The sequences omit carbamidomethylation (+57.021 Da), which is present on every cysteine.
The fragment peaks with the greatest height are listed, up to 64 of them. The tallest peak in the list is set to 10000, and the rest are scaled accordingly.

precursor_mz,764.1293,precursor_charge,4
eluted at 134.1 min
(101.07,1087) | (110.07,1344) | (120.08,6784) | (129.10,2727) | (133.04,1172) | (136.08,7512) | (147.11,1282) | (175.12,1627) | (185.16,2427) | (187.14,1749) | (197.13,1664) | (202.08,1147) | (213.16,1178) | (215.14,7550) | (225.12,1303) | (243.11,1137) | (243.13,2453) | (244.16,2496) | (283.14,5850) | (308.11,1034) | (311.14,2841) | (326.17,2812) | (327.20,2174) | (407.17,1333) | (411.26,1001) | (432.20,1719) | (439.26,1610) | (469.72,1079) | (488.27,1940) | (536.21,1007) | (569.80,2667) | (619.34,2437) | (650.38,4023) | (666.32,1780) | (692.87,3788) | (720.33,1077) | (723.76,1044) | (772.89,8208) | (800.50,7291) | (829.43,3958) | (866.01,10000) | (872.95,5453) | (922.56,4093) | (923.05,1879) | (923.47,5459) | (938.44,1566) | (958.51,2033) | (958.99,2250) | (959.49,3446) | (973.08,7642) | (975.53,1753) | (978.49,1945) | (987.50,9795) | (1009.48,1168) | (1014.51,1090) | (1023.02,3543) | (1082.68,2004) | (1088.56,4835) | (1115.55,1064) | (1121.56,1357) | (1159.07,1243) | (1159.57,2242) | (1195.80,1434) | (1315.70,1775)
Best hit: YFAGNLASGGAAGATSLCFVYPLDFARTR
Estimated confidence: 0.99
Modifications: only the fixed ones | Formula: C138H205N37O40S | Calculated monoisotopic mass: 3052.4865 Da | Precursor error: +0.5 ppm | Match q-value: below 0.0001 | Neutral mass: 3052.488 Da | Residues whose order the peaks leave open: Y1-F2, A3-L6, P22-D24, F25-T28
Marked peaks:
mz,ion
175.12,y1
650.38,y5
975.53,y8
488.27,y8++
569.80,y9++
619.34,y10++
692.87,y11++
772.89,y12++
829.43,y13++
872.95,y14++
923.47,y15++
958.99,y16++
987.50,y17++
1023.02,y18++
1115.55,y21++
1159.07,y22++
311.14,b2
666.32,b6
938.44,b10
1009.48,b11
958.51,y8-NH3
1121.56,y9-NH3
978.49,y17-H2O++
1014.51,y18-NH3++
536.21,b5-NH3
720.33,b7-NH3
283.14,a2
202.08,int SGG
243.11,int AGN
308.11,int CF
326.17,int PLD
407.17,int CFV
120.08,immonium F
133.04,immonium C(cam)
136.08,immonium Y
959.49,y16++ iso1
1159.57,y22++ iso1

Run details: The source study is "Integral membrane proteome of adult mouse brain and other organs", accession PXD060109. Species of origin: Mus musculus. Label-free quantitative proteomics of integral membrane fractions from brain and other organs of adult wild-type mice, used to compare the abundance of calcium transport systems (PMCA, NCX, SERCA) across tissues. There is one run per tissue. Proteins were proteolysed with trypsin.